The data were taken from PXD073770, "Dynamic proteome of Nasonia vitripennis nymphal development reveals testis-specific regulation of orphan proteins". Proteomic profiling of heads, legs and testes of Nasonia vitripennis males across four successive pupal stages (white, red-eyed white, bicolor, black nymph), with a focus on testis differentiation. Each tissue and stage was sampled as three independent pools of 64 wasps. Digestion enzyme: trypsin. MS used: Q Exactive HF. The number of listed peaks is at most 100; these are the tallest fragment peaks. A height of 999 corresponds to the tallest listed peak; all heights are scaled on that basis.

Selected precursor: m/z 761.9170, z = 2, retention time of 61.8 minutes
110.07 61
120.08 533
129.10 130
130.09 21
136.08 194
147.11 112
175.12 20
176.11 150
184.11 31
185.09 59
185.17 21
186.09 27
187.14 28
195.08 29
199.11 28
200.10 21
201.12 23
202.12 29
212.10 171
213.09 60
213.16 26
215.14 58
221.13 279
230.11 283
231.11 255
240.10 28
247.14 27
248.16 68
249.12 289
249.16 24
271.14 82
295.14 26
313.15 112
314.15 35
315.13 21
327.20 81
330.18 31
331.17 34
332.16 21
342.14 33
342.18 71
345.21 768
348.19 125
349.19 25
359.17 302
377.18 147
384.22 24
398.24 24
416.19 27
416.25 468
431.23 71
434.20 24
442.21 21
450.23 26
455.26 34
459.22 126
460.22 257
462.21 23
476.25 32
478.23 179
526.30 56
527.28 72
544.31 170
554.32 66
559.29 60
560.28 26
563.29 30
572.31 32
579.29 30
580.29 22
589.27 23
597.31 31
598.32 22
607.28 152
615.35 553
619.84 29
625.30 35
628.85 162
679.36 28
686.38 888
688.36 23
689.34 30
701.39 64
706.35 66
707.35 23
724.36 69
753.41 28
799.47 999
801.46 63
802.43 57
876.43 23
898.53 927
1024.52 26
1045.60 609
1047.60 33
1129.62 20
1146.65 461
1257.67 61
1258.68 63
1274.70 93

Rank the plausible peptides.
FTQTFVLAAQAPTK
Est. probability: 99%

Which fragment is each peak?
147.11 y1, 248.16 y2, 345.21 y3, 416.25 y4, 544.31 y5, 615.35 y6, 686.38 y7, 799.47 y8, 898.53 y9, 1045.60 y10, 1146.65 y11, 1274.70 y12, 249.12 b2, 377.18 b3, 478.23 b4, 625.30 b5, 724.36 b6, 129.10 y1-H2O, 130.09 y1-NH3, 327.20 y3-H2O, 398.24 y4-H2O, 526.30 y5-H2O, 527.28 y5-NH3, 598.32 y6-NH3, 1129.62 y11-NH3, 628.85 y12-H2O 2+, 231.11 b2-H2O, 359.17 b3-H2O, 460.22 b4-H2O, 607.28 b5-H2O, 706.35 b6-H2O, 707.35 b6-NH3, 221.13 a2, 349.19 a3, 450.23 a4, 185.17 internal-VL-CO, 199.11 internal-PT, 200.10 internal-AQ, 202.12 internal-TQ-CO, 212.10 internal-TQ-H2O, 213.16 internal-VL, 230.11 internal-TQ, 271.14 internal-AAQ, 330.18 internal-TFV-H2O, 342.18 internal-AAQA, 348.19 internal-TFV, 384.22 internal-LAAQ, 476.25 internal-QTFV, 120.08 F immonium

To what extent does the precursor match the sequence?
Computed m/z 761.9168, giving +0.2 ppm error.

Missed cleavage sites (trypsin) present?
No.